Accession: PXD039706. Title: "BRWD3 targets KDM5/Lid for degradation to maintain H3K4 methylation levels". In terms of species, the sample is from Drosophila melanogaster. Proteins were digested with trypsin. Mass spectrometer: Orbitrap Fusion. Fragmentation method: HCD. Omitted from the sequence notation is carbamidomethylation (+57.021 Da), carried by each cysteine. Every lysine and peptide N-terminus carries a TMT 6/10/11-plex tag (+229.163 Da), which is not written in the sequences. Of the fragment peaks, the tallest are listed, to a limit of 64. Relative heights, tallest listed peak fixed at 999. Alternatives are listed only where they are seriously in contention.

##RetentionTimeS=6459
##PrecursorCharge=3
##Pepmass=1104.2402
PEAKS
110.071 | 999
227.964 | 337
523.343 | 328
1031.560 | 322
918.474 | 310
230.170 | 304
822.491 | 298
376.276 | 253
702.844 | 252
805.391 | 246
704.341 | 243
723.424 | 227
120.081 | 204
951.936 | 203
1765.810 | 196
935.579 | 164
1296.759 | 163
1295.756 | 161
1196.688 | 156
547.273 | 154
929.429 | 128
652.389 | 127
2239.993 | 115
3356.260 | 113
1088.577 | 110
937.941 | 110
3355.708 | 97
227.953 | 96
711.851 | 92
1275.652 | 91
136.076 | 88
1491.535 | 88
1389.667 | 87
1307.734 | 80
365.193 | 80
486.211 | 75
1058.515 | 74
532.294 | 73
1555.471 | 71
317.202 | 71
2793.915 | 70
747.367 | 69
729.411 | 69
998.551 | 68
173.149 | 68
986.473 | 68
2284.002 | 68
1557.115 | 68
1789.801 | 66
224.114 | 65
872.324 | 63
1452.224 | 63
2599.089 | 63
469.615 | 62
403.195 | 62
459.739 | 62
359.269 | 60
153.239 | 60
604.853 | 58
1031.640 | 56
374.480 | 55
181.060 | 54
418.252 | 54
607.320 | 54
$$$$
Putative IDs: {"STNGDTLLGGEDFDNHIVNFLVAEFK": 0.99}
Modifications: only the fixed ones | Formula: C143[13C]8H230N34[15N]2O47 | Calculated mass: 3309.6923 Da | Precursor error: +1.9 ppm | Bond coverage: 19 of 25 | Organism: Drosophila melanogaster | Measured neutral mass: 3309.699 Da | Order not fixed by the main ion series: G4-D5, G10-D12, F13-N15, N19-F20
Matched peaks:
m/z 376.276: y1+
m/z 523.343: y2+
m/z 652.389: y3+
m/z 723.424: y4+
m/z 822.491: y5+
m/z 935.579: y6+
m/z 1196.688: y8+
m/z 1295.756: y9+
m/z 317.202: b1+
m/z 418.252: b2+
m/z 532.294: b3+
m/z 704.341: b5+
m/z 805.391: b6+
m/z 918.474: b7+
m/z 1031.560: b8+
m/z 1088.577: b9+
m/z 1389.667: b12+
m/z 1765.810: b15+
m/z 951.936: b16++
m/z 365.193: internal-NHI
m/z 110.071: imm(H)
m/z 120.081: imm(F)
m/z 230.170: tag ion
m/z 1296.759: y9+ M+1